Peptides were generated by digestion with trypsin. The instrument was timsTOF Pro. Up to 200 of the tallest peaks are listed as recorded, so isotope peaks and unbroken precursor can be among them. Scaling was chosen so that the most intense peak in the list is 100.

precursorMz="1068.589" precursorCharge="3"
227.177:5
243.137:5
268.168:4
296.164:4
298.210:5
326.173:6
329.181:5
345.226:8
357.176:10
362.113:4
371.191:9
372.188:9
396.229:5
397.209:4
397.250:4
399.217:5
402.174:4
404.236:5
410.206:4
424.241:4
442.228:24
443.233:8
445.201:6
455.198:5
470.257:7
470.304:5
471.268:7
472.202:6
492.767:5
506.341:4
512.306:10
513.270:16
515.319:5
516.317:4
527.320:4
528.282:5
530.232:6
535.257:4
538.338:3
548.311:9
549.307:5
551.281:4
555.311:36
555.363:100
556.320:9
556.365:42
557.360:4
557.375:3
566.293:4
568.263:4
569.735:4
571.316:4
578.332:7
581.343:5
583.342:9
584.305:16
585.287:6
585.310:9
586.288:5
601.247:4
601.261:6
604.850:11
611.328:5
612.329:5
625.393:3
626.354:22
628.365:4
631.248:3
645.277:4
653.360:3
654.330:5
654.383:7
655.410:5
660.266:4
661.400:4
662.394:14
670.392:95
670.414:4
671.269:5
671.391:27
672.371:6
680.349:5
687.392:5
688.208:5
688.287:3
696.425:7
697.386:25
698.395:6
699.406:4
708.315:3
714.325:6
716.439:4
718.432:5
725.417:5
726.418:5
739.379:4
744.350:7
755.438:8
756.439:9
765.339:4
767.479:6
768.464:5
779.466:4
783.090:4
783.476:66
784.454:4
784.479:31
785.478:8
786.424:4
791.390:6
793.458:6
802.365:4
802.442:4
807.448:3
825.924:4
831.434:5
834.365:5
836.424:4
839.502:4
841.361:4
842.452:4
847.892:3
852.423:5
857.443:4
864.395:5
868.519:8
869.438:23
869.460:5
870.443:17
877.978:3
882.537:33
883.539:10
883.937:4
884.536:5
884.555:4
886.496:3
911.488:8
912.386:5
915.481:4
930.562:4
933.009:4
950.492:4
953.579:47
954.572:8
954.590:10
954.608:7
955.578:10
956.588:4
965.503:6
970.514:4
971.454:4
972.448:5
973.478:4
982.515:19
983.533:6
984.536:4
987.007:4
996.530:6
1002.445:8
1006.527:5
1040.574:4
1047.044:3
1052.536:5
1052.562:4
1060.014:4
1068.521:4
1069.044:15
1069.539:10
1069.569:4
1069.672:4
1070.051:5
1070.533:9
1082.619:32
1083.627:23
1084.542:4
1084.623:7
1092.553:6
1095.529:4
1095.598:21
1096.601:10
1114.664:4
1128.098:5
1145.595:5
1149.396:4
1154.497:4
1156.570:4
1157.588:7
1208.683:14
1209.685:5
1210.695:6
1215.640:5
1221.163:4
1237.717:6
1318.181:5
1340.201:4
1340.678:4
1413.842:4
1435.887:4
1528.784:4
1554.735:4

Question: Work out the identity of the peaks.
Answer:
345.226,y(3) +LGR
555.363,y(5) +PL
670.392,y(6) +D
783.476,y(7) +L
882.537,y(8) +V
953.579,y(9) +A
1082.619,y(10) +E
243.137,b(2) +IE
371.191,b(3) +Q
442.228,b(4) +A
555.311,b(5) +I
626.354,b(6) +A
697.386,b(7) +A
869.438,b(9) +GD
982.515,b(10) +I
1095.598,b(11) +L
1208.683,b(12) +L
538.338,y(5)-NH3
653.360,y(6)-NH3
680.349,b(7)-NH3
852.423,b(9)-NH3
965.503,b(10)-NH3
527.320,a(5)
227.177,internal IL
326.173,internal LDP
357.176,internal IEN
470.257,internal LIEN
472.202,internal ENID
443.233,b(4) isotope
556.365,y(5) isotope
671.391,y(6) isotope
698.395,b(7) isotope
784.479,y(7) isotope
785.478,y(7) 2nd isotope
870.443,b(9) isotope
883.539,y(8) isotope
884.536,y(8) 2nd isotope
954.590,y(9) isotope
1083.627,y(10) isotope
1084.623,y(10) 2nd isotope
1096.601,b(11) isotope
1209.685,b(12) isotope
1210.695,b(12) 2nd isotope

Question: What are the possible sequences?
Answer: IEQAIAAGDILLIENIDESIEAVLDPLLGR [0.99]

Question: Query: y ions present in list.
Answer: y3, y5, y6, y7, y8, y9 and y10.

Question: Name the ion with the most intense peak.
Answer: The signal at m/z 555.363 corresponds to y(5), namely the last 5 residues (PLLGR), charge 1+.

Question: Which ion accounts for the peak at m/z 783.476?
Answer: For m/z 783.476, the assignment is y(7): the last 7 residues (LDPLLGR), charge 1+.